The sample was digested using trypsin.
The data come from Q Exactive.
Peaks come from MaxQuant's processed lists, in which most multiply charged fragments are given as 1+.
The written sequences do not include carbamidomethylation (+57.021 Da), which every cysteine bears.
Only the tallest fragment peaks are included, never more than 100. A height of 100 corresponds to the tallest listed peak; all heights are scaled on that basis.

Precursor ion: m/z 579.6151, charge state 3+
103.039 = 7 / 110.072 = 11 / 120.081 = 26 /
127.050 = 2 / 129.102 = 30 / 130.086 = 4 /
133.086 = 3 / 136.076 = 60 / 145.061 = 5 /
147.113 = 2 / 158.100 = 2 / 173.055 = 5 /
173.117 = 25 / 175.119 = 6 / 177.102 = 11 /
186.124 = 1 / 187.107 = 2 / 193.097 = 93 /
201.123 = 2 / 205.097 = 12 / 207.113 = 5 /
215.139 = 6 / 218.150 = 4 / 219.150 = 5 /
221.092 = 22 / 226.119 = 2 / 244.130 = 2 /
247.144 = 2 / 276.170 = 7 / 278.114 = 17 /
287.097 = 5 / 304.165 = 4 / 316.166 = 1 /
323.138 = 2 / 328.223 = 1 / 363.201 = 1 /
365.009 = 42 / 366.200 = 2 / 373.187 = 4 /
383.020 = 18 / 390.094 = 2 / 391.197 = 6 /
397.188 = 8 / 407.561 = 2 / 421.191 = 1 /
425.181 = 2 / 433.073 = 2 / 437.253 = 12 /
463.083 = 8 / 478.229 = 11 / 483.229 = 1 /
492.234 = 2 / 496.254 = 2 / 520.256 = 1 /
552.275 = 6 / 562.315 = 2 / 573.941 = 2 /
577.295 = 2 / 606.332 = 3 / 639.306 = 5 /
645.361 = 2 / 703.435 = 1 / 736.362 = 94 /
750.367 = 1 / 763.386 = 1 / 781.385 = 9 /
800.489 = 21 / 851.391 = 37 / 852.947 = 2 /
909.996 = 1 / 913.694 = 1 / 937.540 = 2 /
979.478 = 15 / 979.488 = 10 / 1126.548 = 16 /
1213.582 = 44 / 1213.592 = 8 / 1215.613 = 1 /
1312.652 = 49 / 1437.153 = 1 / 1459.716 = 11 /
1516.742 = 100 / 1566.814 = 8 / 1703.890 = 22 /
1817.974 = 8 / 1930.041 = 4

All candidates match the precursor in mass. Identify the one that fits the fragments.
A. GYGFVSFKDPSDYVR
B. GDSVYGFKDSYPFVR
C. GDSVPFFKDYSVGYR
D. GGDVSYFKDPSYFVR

Chosen: A (GYGFVSFKDPSDYVR).

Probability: 0.99
Fragment assignments: imm. F = 120.081, imm. Y = 136.076, y1 = 175.119, internal GF-CO = 177.102, internal VS = 187.107, a2 = 193.097, internal GF = 205.097, internal FV-CO = 219.150, b2 = 221.092, internal KD = 244.130, internal FV = 247.144, internal FK = 276.170, b3 = 278.114, internal GFV = 304.165, internal SFK = 363.201, internal FKD = 391.197, a4 = 397.188, b4 = 425.181, y3 = 437.253, internal SFKD = 478.229, b9-H2O²⁺ = 492.234, y4 = 552.275, precursor-NH3³⁺ = 573.941, y5 = 639.306, y6 = 736.362, y13-NH3²⁺ = 750.367, y7 = 851.391, y8 = 979.488, y9 = 1126.548, y10 = 1213.582, y11 = 1312.652, y12 = 1459.716, y13 = 1516.742